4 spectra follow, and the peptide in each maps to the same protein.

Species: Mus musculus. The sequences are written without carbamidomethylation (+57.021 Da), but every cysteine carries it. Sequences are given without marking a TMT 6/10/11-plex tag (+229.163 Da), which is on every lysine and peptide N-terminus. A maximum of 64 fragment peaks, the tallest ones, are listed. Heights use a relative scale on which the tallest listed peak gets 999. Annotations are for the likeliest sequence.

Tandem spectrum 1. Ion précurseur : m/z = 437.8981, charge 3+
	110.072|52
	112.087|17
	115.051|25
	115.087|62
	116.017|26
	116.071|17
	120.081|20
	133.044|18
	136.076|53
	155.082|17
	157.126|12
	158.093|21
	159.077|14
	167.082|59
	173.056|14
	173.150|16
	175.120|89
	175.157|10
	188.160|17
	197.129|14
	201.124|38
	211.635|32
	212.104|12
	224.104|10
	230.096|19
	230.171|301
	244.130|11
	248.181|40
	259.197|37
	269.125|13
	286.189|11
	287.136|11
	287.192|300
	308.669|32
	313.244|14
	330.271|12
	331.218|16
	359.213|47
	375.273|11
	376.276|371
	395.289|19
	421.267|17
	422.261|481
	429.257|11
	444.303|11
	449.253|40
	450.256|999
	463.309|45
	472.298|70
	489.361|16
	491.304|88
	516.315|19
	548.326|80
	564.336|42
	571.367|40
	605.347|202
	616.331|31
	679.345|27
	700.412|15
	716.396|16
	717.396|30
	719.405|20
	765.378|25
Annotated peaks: y1 at 376.28 | y2 at 491.30 | y3 at 548.33 | y4 at 605.35 | y5 at 765.38 | b1 at 287.19 | b2 at 450.26 | a1 at 259.20 | a2 at 422.26 | internal-GG at 115.05 | internal-GN(+0.98) at 173.06 | imm C(cam) at 133.04 | imm Y at 136.08 | whole tag at 230.17
Best hit: GYPCGGN(+0.98)K
Reliability: 0.99

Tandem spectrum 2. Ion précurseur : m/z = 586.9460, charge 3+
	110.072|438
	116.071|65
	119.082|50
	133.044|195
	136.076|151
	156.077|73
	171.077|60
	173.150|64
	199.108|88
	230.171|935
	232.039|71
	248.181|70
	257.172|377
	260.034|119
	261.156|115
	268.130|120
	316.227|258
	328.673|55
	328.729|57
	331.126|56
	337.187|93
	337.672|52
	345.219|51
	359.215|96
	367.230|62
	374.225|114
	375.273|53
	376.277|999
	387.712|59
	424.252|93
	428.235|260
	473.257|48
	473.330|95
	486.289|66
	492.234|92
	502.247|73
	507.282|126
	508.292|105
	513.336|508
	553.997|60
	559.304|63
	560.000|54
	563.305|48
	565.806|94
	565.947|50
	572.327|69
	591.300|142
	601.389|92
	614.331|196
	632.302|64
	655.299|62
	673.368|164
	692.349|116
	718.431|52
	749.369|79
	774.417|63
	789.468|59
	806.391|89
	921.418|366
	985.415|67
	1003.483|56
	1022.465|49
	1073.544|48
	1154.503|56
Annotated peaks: y1 at 376.28 | y2 at 513.34 | y2(2+) at 257.17 | y3 at 673.37 | y3(2+) at 337.19 | y4 at 774.42 | y4(2+) at 387.71 | y7 at 1003.48 | y7(2+) at 502.25 | b2 at 492.23 | b3 at 655.30 | b7 at 985.42 | y3-NH3(2+) at 328.67 | b2-CH4SO at 428.24 | b3-CH4SO at 591.30 | b4-CH4SO at 692.35 | b5-CH4SO at 749.37 | b6-CH4SO at 806.39 | b7-CH4SO at 921.42 | b8-CH4SO at 1022.47 | internal-TGGD at 331.13 | imm H at 110.07 | imm C(cam) at 133.04 | imm Y at 136.08 | whole tag at 230.17
Best hit: M(+15.99)N(+0.98)YTGGDTCHK
Reliability: 0.99

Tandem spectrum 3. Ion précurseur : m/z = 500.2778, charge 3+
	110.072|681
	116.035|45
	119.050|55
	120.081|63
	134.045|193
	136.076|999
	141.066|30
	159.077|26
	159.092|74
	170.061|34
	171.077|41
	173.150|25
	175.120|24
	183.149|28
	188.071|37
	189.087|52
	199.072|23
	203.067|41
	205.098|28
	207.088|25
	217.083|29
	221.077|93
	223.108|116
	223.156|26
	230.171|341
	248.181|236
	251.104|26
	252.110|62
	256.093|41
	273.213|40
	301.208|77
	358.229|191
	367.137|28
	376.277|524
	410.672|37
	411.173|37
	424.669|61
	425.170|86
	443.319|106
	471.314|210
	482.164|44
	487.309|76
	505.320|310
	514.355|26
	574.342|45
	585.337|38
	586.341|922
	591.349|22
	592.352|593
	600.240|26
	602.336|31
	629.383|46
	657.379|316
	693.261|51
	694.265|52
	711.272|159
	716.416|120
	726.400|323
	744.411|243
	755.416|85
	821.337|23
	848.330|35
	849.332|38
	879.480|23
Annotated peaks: y1 at 376.28 | y2 at 505.32 | y3 at 592.35 | y4 at 755.42 | b1 at 301.21 | b2 at 358.23 | b3 at 471.31 | b4 at 586.34 | b5 at 657.38 | b6 at 744.41 | y2-H2O at 487.31 | y3-H2O at 574.34 | b6-H2O at 726.40 | a1 at 273.21 | a3 at 443.32 | a5 at 629.38 | a6 at 716.42 | internal-AS-H2O at 141.07 | internal-AS at 159.08 | internal-SE-CO at 189.09 | internal-SE-H2O at 199.07 | internal-SE at 217.08 | internal-SY-CO at 223.11 | internal-SY at 251.10 | imm Y at 136.08 | whole tag at 230.17
Best hit: AGIN(+0.98)ASYSEK
Reliability: 0.99

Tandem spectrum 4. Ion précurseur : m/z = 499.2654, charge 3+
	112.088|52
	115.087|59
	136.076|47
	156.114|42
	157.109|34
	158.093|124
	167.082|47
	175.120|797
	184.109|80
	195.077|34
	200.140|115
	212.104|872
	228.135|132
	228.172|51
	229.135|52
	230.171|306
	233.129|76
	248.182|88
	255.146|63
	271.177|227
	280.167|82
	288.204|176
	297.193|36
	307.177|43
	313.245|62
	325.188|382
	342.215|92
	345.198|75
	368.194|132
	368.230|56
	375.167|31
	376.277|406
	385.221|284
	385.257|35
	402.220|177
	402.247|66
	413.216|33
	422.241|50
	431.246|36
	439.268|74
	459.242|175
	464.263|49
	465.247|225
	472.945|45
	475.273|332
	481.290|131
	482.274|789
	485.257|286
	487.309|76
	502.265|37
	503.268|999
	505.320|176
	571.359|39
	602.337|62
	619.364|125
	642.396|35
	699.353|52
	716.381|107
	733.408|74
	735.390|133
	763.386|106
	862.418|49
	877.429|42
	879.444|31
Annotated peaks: y1 at 376.28 | y2 at 505.32 | y3 at 619.36 | y4 at 733.41 | b1 at 345.20 | b2 at 402.22 | b3 at 503.27 | b5 at 763.39 | b6 at 877.43 | y2-H2O at 487.31 | y3-NH3 at 602.34 | y4-NH3 at 716.38 | y5-NH3 at 879.44 | b3-H2O at 485.26 | a3 at 475.27 | a5 at 735.39 | internal-PYN at 375.17 | imm Y at 136.08 | whole tag at 230.17
Best hit: N(+0.98)GTPYNNEK
Reliability: 0.99

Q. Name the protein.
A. Cation-independent mannose-6-phosphate receptor (Igf2r, Q07113).